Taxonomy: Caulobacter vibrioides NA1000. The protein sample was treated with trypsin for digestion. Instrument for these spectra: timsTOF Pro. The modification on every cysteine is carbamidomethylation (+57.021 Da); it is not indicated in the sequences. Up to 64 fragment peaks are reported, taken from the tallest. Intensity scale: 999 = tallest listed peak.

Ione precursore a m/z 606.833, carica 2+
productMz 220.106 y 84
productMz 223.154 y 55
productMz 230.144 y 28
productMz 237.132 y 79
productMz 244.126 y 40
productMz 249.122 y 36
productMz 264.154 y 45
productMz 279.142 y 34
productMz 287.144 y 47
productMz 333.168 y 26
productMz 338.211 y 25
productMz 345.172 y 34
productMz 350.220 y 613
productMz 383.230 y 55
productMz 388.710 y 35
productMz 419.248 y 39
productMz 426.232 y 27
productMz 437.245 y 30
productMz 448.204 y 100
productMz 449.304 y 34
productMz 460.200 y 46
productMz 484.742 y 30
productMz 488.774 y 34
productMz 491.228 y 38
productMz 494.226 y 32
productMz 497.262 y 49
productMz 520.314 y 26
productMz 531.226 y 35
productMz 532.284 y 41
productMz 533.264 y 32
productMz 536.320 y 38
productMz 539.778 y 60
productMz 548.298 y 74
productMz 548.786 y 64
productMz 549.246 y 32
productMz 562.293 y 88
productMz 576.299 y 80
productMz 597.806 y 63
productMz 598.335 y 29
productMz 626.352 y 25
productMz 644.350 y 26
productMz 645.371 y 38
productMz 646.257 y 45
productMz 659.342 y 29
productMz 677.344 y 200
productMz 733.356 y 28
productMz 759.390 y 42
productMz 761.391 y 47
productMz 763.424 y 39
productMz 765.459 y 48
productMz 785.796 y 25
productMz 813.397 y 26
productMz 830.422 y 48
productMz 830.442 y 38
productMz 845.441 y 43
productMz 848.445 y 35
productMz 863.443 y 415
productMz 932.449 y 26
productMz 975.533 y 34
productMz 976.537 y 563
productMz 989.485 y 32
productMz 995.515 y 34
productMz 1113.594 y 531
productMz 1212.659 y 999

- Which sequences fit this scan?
  VHLSVTKDDAK (near certain)

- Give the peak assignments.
  y4+ (448.20) | y5+ +K (576.30) | y6+ +T (677.34) | y7++ +V (388.71) | y8+ +S (863.44) | y9+ +L (976.54) | y9++ (488.77) | y10+ +H (1113.59) | b2+ +VH (237.13) | b3+ +L (350.22) | b4+ +S (437.25) | b5+ +V (536.32) | b7+ +TK (765.46) | b7++ (383.23) | b9+ +DD (995.52) | y6-H2O+ (659.34) | y7-NH3+ (759.39) | y8-H2O+ (845.44) | y10-H2O++ (548.30) | y10-NH3++ (548.79) | b4-H2O+ (419.25) | prec+ (1212.66) | internal-TKDD (460.20)

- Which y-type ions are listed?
  y4, y5, y6, y7, y8, y9 and y10.

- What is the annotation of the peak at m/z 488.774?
  The annotation at m/z 488.774 is y9++, which stands for the last 9 residues (LSVTKDDAK), charge 2+.

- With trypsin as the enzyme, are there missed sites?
  1, on the C-terminal side of K7.

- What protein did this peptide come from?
  DUF2171 domain-containing protein (CCNA_01601, A0A0H3C7U6), residues 61 to 71.